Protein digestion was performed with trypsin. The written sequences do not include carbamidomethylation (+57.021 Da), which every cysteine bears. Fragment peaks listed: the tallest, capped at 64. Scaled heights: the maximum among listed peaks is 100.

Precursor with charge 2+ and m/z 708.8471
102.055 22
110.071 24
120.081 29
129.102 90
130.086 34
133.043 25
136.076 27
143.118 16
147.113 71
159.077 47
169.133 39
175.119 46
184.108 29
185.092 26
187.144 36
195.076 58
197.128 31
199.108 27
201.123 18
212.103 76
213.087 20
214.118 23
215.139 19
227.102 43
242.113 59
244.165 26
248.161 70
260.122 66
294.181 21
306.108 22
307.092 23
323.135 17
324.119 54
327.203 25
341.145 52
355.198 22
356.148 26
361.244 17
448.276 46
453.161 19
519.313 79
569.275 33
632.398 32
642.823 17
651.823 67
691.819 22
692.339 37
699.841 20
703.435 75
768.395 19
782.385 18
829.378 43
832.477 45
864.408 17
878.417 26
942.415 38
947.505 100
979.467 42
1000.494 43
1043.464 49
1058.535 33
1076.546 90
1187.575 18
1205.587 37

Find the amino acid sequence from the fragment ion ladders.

The neutral mass calculated from the precursor m/z 708.8471 and charge 2+ is 1415.680 Da.

The y ladder begins at 19.018 (water plus a proton) and is read from the C-terminus:
y1 147.113: +128.095 = K
y2 248.161: +101.048 = T
y3 361.244: +113.083 = L/I
y4 448.276: +87.032 = S
y5 519.313: +71.037 = A
y6 632.398: +113.085 = L/I
y7 703.435: +71.037 = A
y8 832.477: +129.042 = E
y9 947.505: +115.028 = tentatively D
y10 1076.546: +129.041 = E
y11 1205.587: +129.041 = E
Last y -> MH+ (whole peptide): 211.10 = a gap that may be N + P (this step gives no order)

Reading the b ions from the N-terminus, with a proton (1.007) as the start:
b2 212.103: +211.096 = a gap that may be N + P (this step gives no order)
b3 341.145: +129.042 = E

Result: <gap 211.096>EE<gap 115.028>EALASLTK, incomplete where a mass is shown. Leu and Ile weigh the same, so both are written L.

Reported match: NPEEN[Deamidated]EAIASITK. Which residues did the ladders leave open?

The gap of 211.096 is NP, calculated 211.096.
The gap of 115.028 is N[Deamidated], calculated 115.027.
The whole peptide comes to 1415.678 Da, against 1415.680 measured.

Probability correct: 99%
Assigned peaks:
  147.113 y1
  248.161 y2
  361.244 y3
  448.276 y4
  519.313 y5
  632.398 y6
  703.435 y7
  832.477 y8
  947.505 y9
  1076.546 y10
  1205.587 y11
  651.823 y12++
  212.103 b2
  341.145 b3
  129.102 y1-H2O
  130.086 y1-NH3
  1058.535 y10-H2O
  1187.575 y11-H2O
  642.823 y12-H2O++
  195.076 b2-NH3
  323.135 b3-H2O
  324.119 b3-NH3
  453.161 b4-NH3
  184.108 a2
  699.841 parent-H2O++
  159.077 internal-AS
  187.144 internal-IT-CO
  197.128 internal-IT-H2O
  199.108 internal-PE-CO
  201.123 internal-SI
  215.139 internal-IT
  227.102 internal-PE
  356.148 internal-PEE
  102.055 Imm-E